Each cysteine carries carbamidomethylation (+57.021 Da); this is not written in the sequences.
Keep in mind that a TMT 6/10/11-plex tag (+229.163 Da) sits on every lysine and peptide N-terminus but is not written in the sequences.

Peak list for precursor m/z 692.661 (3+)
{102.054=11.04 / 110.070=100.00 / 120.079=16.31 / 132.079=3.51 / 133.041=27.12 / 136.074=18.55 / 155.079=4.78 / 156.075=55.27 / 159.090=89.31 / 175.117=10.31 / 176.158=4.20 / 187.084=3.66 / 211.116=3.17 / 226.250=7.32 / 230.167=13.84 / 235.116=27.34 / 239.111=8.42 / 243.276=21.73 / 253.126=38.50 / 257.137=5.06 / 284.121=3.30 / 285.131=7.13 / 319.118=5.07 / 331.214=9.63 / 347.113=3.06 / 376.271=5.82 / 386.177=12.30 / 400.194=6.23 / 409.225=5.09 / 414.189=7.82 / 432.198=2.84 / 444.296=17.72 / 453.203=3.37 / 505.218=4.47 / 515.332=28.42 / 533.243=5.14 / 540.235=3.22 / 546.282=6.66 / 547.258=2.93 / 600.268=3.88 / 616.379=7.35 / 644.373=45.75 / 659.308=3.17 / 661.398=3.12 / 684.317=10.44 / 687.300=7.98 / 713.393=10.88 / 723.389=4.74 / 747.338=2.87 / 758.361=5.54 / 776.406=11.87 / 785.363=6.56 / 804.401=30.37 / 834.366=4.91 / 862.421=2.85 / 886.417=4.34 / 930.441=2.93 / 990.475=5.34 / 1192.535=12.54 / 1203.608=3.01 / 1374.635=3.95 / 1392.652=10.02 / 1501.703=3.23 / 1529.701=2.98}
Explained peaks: [(156.075, "y1 +H"), (253.126, "y2 +P"), (400.194, "y3 +F"), (547.258, "y4 +F"), (684.317, "y5 +H"), (785.363, "y6 +T"), (331.214, "b1 +T"), (444.296, "b2 +L"), (515.332, "b3 +A"), (644.373, "b4 +E"), (804.401, "b5 +C"), (990.475, "b6 +W"), (1192.535, "b8 +SD"), (1392.652, "b10 +VT"), (1529.701, "b11 +H"), (235.116, "y2-H2O"), (1374.635, "b10-H2O"), (616.379, "a4"), (776.406, "a5"), (1501.703, "a11"), (211.116, "int TH-CO"), (239.111, "int TH"), (257.137, "int HF-CO"), (285.131, "int HF"), (319.118, "int CW-CO"), (347.113, "int CW"), (386.177, "int THF"), (432.198, "int HFF"), (453.203, "int DVTH"), (533.243, "int THFF"), (102.054, "imm. E"), (110.070, "imm. H"), (120.079, "imm. F"), (133.041, "imm. C(cam)"), (159.090, "imm. W"), (230.167, "whole tag")]
Top candidate: TLAECWSDVTHFFPH (0.99)
Formula: C93[13C]4H135N22[15N]O26S; Monoisotopic mass: 2074.9774 Da; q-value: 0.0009; Taxon: Nematostella vectensis; Measured neutral mass: 2074.961 Da

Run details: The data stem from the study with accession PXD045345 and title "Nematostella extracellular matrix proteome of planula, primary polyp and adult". Organism of origin: Nematostella vectensis. Conditions of this sample: material: decellularized mesoglea (extracellular matrix). Cleavage enzyme: trypsin. Mass spectrometer: Q Exactive.